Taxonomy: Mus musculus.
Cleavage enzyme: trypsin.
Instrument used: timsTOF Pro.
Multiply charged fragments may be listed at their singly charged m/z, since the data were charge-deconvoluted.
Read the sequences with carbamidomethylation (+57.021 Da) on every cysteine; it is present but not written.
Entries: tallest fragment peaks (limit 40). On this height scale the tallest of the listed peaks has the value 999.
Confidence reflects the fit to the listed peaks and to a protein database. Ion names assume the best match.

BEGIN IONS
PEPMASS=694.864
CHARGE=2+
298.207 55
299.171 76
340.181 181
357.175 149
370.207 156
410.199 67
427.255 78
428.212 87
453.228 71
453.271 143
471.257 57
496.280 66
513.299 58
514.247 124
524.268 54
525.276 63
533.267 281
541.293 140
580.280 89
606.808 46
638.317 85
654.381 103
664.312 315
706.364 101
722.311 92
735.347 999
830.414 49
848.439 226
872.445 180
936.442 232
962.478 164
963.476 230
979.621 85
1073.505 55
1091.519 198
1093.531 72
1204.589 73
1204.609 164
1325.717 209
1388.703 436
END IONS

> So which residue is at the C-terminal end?
H (histidine).

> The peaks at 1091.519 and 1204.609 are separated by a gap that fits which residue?
Gap of 113.090 observed, consistent with residue mass 113.084 for leucine or isoleucine (L/I).

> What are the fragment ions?
- b3, 298.207
- internal-NIA, 299.171
- internal-LEN, 357.175
- y3, 370.207
- b4, 427.255
- internal-ENIA, 428.212
- a5, 513.299
- b5-NH3, 524.268
- y4, 533.267
- b5, 541.293
- b6, 654.381
- y5, 664.312
- y6, 735.347
- y7-H2O, 830.414
- y7, 848.439
- y8, 962.478
- y9-H2O, 1073.505
- y9, 1091.519
- y10, 1204.609

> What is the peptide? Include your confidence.
  ALLENIAMYLTH (99%)

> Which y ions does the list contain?
y3, y4, y5, y6, y7, y8, y9 and y10.

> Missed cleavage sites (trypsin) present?
There are none.

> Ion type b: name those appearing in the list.
b3, b4, b5 and b6.

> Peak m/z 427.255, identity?
The m/z 427.255 peak is b4, meaning the first 4 residues (ALLE), charge 1+.